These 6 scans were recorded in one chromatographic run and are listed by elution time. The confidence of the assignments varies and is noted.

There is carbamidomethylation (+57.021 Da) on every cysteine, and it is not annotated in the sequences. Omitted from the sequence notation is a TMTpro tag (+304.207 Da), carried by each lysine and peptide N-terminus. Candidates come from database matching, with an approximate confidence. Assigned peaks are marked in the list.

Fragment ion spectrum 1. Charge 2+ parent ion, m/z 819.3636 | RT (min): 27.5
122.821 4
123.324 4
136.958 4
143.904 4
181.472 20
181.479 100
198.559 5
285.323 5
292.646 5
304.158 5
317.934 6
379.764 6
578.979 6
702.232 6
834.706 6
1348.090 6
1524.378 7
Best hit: unknown

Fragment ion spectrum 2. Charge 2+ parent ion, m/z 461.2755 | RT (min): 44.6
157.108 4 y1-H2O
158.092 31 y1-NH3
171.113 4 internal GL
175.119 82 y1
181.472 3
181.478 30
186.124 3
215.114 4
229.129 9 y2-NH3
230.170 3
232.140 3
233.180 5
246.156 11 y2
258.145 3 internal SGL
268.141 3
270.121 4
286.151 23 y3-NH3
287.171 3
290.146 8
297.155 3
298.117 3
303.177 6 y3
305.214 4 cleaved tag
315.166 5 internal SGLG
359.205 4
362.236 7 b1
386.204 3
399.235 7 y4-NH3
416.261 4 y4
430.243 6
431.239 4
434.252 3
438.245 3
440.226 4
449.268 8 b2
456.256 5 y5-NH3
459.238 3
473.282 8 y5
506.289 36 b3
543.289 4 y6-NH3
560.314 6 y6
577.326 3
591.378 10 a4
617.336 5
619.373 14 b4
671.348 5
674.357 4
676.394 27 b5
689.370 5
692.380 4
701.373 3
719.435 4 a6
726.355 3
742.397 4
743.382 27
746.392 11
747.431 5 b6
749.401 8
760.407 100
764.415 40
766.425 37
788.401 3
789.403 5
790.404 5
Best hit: GSGLGAR
P(correct): 90%
Backbone bonds with an ion: 6 of 6

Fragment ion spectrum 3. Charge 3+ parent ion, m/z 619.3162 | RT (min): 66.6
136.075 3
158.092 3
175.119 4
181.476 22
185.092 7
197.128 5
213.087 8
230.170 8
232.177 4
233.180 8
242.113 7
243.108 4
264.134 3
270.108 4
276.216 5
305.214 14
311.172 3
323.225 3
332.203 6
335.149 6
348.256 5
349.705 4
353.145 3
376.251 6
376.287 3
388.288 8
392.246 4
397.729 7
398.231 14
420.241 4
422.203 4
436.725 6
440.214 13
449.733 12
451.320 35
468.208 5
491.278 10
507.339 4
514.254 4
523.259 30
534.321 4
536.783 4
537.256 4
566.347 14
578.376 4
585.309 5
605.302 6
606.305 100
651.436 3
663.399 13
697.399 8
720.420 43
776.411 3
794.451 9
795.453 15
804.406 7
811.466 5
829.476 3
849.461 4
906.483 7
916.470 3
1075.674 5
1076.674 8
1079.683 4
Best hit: unidentified

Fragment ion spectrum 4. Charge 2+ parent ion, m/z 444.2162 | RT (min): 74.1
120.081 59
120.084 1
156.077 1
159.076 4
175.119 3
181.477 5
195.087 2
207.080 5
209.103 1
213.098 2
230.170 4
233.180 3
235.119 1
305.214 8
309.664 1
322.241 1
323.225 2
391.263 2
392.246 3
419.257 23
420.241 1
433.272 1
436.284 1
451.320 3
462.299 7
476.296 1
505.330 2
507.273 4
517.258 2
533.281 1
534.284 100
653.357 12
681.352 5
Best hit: no confident match

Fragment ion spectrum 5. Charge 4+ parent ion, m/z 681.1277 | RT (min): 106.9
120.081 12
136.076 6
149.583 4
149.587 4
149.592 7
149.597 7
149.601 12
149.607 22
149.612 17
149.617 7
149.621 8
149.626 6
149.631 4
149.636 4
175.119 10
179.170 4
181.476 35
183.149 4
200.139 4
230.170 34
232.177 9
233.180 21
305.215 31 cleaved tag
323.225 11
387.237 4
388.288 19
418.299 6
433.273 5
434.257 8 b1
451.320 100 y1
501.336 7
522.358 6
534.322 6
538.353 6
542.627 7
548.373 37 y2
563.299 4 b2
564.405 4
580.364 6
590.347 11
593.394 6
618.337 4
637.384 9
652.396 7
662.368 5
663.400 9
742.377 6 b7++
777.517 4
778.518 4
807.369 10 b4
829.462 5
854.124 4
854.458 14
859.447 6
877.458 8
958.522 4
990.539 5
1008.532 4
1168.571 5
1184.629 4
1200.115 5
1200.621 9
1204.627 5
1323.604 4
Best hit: EEEDKEDEEKPK
P(correct): 80%

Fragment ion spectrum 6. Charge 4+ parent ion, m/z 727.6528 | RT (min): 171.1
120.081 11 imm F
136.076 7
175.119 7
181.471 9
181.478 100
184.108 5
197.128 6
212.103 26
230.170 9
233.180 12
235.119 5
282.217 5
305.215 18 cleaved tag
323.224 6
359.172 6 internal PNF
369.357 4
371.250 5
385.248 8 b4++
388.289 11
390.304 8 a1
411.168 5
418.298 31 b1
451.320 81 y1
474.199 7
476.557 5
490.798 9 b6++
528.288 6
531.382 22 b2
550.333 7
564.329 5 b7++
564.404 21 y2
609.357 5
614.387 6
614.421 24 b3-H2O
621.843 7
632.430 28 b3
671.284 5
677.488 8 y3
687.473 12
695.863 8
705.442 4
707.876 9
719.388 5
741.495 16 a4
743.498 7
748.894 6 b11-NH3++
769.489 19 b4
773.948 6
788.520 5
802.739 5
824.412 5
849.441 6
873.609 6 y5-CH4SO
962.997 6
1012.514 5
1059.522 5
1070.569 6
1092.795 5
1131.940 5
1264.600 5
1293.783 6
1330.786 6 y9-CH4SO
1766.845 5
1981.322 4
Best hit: IITHPNFNGNTLDNDIM[Oxidation]LIK
P(correct): 90%
Backbone bonds with an ion: 9 of 19
Organism: Sus scrofa

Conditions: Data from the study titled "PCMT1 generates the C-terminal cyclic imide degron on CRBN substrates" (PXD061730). The study's record names Homo sapiens and Mus musculus. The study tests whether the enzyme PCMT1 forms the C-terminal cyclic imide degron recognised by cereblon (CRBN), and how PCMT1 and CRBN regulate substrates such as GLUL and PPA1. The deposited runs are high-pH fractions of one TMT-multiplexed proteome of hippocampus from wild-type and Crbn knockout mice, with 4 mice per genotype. Recorded for this sample: run type: fraction series; material: hippocampus; tmt channels: wild type and Crbn knockout mice (4 each); fraction: 4. Peptides were produced with trypsin as the protease. Precursors were fragmented using HCD; instrument: Orbitrap Eclipse.